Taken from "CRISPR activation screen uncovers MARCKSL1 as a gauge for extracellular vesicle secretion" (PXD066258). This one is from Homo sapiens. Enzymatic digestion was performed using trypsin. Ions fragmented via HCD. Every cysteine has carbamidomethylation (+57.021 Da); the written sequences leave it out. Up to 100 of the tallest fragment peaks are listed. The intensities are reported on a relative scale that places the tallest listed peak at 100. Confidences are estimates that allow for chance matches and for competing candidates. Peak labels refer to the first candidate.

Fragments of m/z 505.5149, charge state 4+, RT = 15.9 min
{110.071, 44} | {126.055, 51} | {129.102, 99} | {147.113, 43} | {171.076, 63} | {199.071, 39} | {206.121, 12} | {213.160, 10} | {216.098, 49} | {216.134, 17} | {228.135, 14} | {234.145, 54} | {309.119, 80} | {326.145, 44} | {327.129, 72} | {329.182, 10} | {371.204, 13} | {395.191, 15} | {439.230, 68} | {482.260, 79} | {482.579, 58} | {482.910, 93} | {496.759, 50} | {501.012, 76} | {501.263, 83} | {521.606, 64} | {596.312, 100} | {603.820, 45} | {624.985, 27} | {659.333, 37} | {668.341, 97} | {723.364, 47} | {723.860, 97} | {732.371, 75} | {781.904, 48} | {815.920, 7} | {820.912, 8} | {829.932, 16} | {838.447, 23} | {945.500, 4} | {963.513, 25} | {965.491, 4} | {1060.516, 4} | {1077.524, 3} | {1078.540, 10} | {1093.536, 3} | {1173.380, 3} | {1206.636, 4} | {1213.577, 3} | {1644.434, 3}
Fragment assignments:
m/z 147.11: y1 +K
m/z 234.15: y2 +S
m/z 371.20: y3 +H
m/z 963.51: y8
m/z 482.26: y8++
m/z 1078.54: y9 +D
m/z 1206.64: y10 +K
m/z 603.82: y10++
m/z 668.34: y11++ +E
m/z 732.37: y12++ +Q
m/z 781.90: y13++ +V
m/z 521.61: y13+++
m/z 838.45: y14++ +L
m/z 216.10: b2 +QS
m/z 624.99: b16+++
m/z 129.10: y1-H2O
m/z 216.13: y2-H2O
m/z 945.50: y8-H2O
m/z 659.33: y11-H2O++
m/z 723.36: y12-H2O++
m/z 723.86: y12-NH3++
m/z 829.93: y14-NH3++
m/z 199.07: b2-NH3
m/z 326.15: b3-H2O
m/z 327.13: b3-NH3
m/z 439.23: b4-H2O
m/z 815.92: b14-H2O++
m/z 501.01: p-H2O++++
m/z 213.16: LV internal
m/z 228.14: VQ internal
m/z 329.18: SQL internal
m/z 110.07: H immonium
m/z 501.26: p-H2O++++ isotope
Peptide candidates:
1) QSQLVQEKDHLRGEHSK (prob. 0.99)
Calculated mass: 2018.0293 Da; Precursor mass error: +0.6 ppm; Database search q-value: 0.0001; Protein: Alpha-taxilin (TXLNA, P40222); Species: Homo sapiens; Precursor neutral mass: 2018.030 Da; Order not fixed by the main ion series: Q1-S2, H10-E14